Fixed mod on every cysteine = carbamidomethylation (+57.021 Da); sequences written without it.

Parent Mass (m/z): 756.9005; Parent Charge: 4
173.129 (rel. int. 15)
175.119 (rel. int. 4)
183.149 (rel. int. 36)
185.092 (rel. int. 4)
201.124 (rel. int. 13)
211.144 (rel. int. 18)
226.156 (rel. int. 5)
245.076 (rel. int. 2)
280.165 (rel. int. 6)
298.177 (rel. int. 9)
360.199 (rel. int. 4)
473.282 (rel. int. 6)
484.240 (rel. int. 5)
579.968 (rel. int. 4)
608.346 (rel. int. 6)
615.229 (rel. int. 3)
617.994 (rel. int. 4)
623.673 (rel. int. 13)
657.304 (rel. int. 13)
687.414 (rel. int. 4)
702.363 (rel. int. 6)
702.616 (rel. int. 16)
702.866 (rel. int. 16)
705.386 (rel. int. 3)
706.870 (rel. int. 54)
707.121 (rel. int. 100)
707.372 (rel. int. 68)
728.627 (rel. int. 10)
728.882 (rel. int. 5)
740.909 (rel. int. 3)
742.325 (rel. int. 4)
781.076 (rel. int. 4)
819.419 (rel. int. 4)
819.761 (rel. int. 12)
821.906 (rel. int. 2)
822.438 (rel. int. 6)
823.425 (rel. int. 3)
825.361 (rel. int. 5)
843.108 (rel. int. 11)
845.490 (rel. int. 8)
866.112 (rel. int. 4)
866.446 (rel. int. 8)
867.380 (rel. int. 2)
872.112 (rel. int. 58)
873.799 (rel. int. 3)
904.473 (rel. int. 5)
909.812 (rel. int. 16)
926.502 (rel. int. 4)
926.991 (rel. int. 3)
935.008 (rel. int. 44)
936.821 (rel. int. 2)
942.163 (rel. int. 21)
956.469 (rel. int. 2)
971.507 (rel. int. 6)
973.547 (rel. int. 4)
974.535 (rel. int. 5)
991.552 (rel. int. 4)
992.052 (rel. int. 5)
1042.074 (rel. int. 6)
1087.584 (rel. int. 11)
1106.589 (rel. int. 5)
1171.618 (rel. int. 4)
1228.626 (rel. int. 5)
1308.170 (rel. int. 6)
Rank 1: ISPLSADEETIPKYAGHKNQSATLLGQR
Chance of being right: 0.99
Mods: none
Elemental formula: C131H214N38O44
Monoisotopic mass: 3023.5676 Da
Mass error: +1.7 ppm
Intensity explained: 74%
Source protein: T-complex protein 10A homolog 1 (TCP10L, Q8TDR4)
Species: Homo sapiens
Matched peaks: 175.119: y1 | 360.199: y3 | 473.282: y4 | 687.414: y6 | 845.490: y8 | 973.547: y9 | 1087.584: y10 | 608.346: y11++ | 705.386: y13++ | 740.909: y14++ | 822.438: y15++ | 935.008: y17++ | 623.673: y17+++ | 991.552: y18++ | 1042.074: y19++ | 1106.589: y20++ | 781.076: y21+++ | 1228.626: y22++ | 819.419: y22+++ | 843.108: y23+++ | 872.112: y24+++ | 909.812: y25+++ | 942.163: y26+++ | 706.870: y26++++ | 728.627: y27++++ | 201.124: b2 | 298.177: b3 | 926.502: y17-NH3++ | 280.165: b3-H2O | 173.129: a2 | 484.240: int(PLSAD) | 707.121: y26++++ 13C | 707.372: y26++++ 13C2 | 728.882: y27++++ 13C | 819.761: y22+++ 13C | 992.052: y18++ 13C

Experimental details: Species of origin: Homo sapiens. Digested with trypsin. The fragmentation method was HCD.